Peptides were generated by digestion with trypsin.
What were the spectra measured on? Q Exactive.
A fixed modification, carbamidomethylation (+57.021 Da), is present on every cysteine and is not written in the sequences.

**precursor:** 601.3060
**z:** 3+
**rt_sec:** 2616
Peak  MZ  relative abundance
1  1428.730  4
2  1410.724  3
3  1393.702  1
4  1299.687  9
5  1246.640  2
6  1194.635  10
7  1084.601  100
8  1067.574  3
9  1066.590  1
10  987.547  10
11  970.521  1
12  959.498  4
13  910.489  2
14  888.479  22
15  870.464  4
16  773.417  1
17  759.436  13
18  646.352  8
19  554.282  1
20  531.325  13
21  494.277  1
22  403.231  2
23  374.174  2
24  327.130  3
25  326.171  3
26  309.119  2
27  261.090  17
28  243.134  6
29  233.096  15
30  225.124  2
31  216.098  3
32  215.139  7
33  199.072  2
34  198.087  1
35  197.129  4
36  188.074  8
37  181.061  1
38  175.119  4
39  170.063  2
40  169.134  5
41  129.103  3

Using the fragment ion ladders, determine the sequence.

The precursor sits at m/z 601.3060 with charge 3+, so the neutral mass is 1800.896 Da.

y ladder as read from the C-terminus, with water plus a proton (19.018) as the base:
y1 175.119: +156.101 = R
y3 403.231: +228.112 = possibly D + L/I, or E + V, or M + P (order not shown)
y4 531.325: +128.094 = K
y5 646.352: +115.027 = D
y6 759.436: +113.084 = L/I
y7 888.479: +129.043 = E
y8 987.547: +99.068 = V
y9 1084.601: +97.054 = P
y11 1299.687: +215.086 = possibly N + T, or Q + S (order not shown)
y12 1428.730: +129.043 = E
Gap between the last y ion and the whole peptide (MH+): 373.17 = unidentified residues

For the b series, read from the N-terminus and start from a proton (1.007):
b2 261.090: +260.083 = possibly E + M (order not shown)
b3 374.174: +113.084 = L/I

These steps get as far as [gap 260.083]LE[gap 215.086]PVELDK[gap 228.112]R, leaving the gaps open. Mass does not tell L from I, so L stands for either.

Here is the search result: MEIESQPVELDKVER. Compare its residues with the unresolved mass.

260.083: ME, 260.083 by calculation
215.086: SQ, 215.091 by calculation
228.112: VE, 228.111 by calculation
Total: 1800.893 Da calculated, 1800.896 Da from the precursor.

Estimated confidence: 0.99
Explained peaks:
- 175.119: y1
- 403.231: y3
- 531.325: y4
- 646.352: y5
- 759.436: y6
- 888.479: y7
- 987.547: y8
- 494.277: y8++
- 1084.601: y9
- 1299.687: y11
- 1428.730: y12
- 261.090: b2
- 374.174: b3
- 870.464: y7-H2O
- 970.521: y8-NH3
- 1066.590: y9-H2O
- 1067.574: y9-NH3
- 1410.724: y12-H2O
- 233.096: a2
- 169.134: internal PV-CO
- 197.129: internal PV
- 198.087: internal SQ-H2O
- 215.139: internal EI-CO
- 216.098: internal SQ
- 225.124: internal EI-H2O
- 243.134: internal EI
- 326.171: internal PVE
- 554.282: internal PVELD